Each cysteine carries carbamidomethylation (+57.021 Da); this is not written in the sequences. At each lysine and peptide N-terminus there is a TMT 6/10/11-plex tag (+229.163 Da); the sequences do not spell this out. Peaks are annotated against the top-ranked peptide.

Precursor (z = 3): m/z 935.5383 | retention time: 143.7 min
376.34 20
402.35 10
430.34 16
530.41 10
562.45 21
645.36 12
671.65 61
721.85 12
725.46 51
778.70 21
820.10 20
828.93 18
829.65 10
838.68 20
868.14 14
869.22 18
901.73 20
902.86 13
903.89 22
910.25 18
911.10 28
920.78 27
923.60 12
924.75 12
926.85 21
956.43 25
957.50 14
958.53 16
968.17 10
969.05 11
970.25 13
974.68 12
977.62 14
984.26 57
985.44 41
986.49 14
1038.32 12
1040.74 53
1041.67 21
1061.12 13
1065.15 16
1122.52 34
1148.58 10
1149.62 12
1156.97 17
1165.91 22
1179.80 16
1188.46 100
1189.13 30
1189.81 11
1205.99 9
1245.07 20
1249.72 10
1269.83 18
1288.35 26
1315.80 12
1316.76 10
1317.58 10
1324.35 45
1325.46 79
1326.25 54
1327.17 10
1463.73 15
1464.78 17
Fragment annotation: 376.34 y1 | 562.45 y3 | 725.46 y4 | 838.68 y5 | 1148.58 y7 | 1249.72 y8 | 1188.46 y16²⁺ | 1245.07 y17²⁺ | 430.34 b2 | 671.65 b8²⁺ | 778.70 b10²⁺ | 828.93 b11²⁺ | 984.26 b13²⁺ | 1040.74 b14²⁺ | 1122.52 b15²⁺ | 1165.91 b16²⁺ | 820.10 b11-H2O²⁺ | 901.73 b12-H2O²⁺ | 402.35 a2
Best candidate: SIPVNEKDTLTYFIYSVK
Assignment confidence: very high
Chemical formula: C123[13C]12H213N24[15N]3O36; Calculated mass: 2803.5980 Da; Precursor mass error: -1.8 ppm; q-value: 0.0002; Taxon: Homo sapiens; Neutral mass: 2803.593 Da

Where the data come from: The sample is from Homo sapiens. The sample was digested using trypsin. Note that the data were acquired on Orbitrap Fusion Lumos with CID fragmentation. Fragment masses are of low resolution, good to about 0.5 m/z.